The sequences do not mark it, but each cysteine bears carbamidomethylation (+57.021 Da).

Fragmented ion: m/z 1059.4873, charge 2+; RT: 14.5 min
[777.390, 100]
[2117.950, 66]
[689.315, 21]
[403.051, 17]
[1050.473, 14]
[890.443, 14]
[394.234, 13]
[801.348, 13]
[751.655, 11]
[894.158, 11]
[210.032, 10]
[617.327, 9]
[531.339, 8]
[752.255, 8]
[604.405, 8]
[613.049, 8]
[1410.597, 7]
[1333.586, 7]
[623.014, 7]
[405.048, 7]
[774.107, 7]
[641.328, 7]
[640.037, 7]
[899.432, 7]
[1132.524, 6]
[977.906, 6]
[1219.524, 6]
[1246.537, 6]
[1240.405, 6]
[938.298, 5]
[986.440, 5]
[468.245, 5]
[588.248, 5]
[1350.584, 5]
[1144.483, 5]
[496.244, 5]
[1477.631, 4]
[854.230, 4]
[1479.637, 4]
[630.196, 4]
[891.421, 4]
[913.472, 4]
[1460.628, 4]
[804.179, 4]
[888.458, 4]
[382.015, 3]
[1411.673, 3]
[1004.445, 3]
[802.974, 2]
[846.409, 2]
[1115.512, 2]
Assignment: not identified
Precursor neutral mass: 2116.960 Da

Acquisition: Proteins were proteolysed with trypsin. The mass spectrometer used for acquisition was Q Exactive.